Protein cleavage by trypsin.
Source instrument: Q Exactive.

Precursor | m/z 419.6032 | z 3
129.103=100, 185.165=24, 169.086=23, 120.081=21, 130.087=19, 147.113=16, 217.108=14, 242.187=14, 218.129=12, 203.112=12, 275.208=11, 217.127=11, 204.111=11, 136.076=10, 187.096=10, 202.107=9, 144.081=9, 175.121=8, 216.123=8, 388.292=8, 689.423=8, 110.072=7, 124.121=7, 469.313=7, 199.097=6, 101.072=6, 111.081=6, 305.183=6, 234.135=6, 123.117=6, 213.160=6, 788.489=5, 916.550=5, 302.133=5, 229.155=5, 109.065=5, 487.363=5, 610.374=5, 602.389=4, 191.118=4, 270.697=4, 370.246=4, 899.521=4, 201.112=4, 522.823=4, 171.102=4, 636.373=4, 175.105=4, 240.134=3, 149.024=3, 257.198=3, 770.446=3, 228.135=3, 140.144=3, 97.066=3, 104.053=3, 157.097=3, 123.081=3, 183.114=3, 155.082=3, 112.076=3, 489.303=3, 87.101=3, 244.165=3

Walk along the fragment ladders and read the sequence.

The precursor at m/z 419.6032, charge 3+, has a neutral mass of 1255.788 Da.

y ions read from the C-terminal end; the starting point is water plus a proton (19.018):
y1 147.113: +128.095 = K
y2 275.208: +128.095 = K
y3 388.292: +113.084 = L/I
y4 487.363: +99.071 = V
y5 602.389: +115.026 = D
y6 689.423: +87.034 = S
y7 788.489: +99.066 = V
y8 916.550: +128.061 = Q
Last y ion to MH+: 340.25 = a gap (residues unknown)

b series, read from the N-terminus, starting from a proton (1.007):
b2 213.160: +212.153 = a gap that could be L/I + V
b4 469.313: +256.153 = a gap that could be K + Q
b? 770.446: +301.133 = a gap (residues unknown)

Joining the ladders at b 213.160 and y 916.550: 128.09 = K

Together the steps give <212.153>KQVSDVLKK, with each open stretch written as its mass. Mass does not tell L from I, so L stands for either.

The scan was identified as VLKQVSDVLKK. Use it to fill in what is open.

- VL: calculated 212.152, observed 212.153
The whole peptide comes to 1255.786 Da, against 1255.788 measured.

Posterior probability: 0.99
Interpreted peaks: 129.103 = y1-H2O | 185.165 = a2 | 130.087 = y1-NH3 | 147.113 = y1 | 275.208 = y2 | 388.292 = y3 | 689.423 = y6 | 469.313 = b4 | 101.072 = imm. Q | 213.160 = b2 | 788.489 = y7 | 916.550 = y8 | 302.133 = int. VSD | 487.363 = y4 | 602.389 = y5 | 370.246 = int. LKQ | 899.521 = y8-NH3 | 522.823 = y9++ | 257.198 = y2-H2O | 770.446 = b7